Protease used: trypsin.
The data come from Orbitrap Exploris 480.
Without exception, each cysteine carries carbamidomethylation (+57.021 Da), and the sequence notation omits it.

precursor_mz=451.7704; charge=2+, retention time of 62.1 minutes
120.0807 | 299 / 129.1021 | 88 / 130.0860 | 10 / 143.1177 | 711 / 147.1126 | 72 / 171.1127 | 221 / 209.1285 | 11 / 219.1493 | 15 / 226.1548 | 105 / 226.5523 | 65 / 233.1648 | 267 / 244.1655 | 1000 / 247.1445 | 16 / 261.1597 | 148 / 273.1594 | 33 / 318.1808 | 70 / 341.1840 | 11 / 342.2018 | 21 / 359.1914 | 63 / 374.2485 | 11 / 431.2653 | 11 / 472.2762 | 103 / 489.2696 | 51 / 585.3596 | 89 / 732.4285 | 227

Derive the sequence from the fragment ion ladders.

The neutral mass is 901.526 Da for the 2+ precursor at m/z 451.7704.

The y series is read from the C-terminus and starts from water plus a proton (19.018):
y1 147.1126: +128.0948 = K
y2 244.1655: +97.0529 = P
y3 359.1914: +115.0259 = D
y4 472.2762: +113.0848 = L/I
y5 585.3596: +113.0834 = L/I
y6 732.4285: +147.0689 = F
Step from the last y ion to MH+: 170.11 = a gap that fits A + V, or G + L/I (order open)

The b ladder begins at 1.007 (a proton) and is read from the N-terminus:
b2 171.1127: +170.1054 = a gap that fits A + V, or G + L/I (order open)
b3 318.1808: +147.0681 = F
b4 431.2653: +113.0845 = L/I

Sequence with mass gaps: {170.1054}FLLDPK. L stands for leucine or isoleucine, which have the same mass.

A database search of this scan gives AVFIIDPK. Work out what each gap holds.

AV weighs 170.106, for the gap of 170.1054.
Calculated mass 901.527 Da; observed 901.526 Da.

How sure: 0.99
Fragment matches: 147.1126 = y1, 244.1655 = y2, 359.1914 = y3, 472.2762 = y4, 585.3596 = y5, 732.4285 = y6, 171.1127 = b2, 318.1808 = b3, 431.2653 = b4, 129.1021 = y1-H2O, 130.0860 = y1-NH3, 226.1548 = y2-H2O, 341.1840 = y3-H2O, 143.1177 = a2, 219.1493 = internal-VF-CO, 233.1648 = internal-FI-CO, 247.1445 = internal-VF, 261.1597 = internal-FI, 342.2018 = internal-IID, 489.2696 = internal-FIID, 120.0807 = imm. F